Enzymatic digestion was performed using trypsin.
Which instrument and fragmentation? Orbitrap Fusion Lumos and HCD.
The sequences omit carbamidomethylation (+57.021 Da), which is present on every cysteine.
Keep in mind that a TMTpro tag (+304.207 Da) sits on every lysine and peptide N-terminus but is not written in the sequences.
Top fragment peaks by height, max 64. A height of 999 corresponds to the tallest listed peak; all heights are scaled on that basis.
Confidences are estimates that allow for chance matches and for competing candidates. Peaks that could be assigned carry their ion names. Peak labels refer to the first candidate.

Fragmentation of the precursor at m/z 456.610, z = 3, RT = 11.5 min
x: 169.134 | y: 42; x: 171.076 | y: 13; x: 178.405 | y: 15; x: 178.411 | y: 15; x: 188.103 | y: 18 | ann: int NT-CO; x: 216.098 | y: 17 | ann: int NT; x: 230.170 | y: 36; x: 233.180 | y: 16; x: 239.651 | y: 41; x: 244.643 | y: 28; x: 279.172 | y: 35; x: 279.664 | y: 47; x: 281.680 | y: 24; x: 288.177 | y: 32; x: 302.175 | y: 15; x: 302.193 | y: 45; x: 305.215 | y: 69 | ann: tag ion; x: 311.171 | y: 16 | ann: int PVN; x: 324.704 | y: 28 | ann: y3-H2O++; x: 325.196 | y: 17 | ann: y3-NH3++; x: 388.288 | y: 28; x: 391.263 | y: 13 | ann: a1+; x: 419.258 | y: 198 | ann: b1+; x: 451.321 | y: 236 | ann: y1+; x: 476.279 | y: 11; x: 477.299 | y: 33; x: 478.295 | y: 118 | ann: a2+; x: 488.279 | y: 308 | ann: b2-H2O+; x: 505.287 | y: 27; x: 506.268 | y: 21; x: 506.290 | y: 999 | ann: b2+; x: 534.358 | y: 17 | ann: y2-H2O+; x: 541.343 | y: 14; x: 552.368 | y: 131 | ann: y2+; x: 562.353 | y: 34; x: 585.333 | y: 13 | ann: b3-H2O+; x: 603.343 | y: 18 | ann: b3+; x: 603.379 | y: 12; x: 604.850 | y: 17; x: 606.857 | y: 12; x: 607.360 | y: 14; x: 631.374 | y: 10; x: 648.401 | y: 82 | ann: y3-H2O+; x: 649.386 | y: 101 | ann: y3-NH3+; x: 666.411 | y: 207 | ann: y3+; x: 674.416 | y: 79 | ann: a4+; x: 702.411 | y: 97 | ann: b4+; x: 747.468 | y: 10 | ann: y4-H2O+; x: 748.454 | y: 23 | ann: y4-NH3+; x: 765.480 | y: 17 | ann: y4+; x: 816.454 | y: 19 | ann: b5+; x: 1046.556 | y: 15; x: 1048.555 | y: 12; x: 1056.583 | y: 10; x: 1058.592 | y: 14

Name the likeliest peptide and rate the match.
NSPVNTK (99%)

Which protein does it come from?
Actin-related protein 2/3 complex subunit 5-like protein (ARPC5L, Q9BPX5), residues 63 to 69.

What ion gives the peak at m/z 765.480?
m/z 765.480: y4+, the last 4 residues (VNTK), charge 1+.

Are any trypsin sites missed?
Zero.

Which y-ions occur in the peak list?
y1, y2, y3 and y4.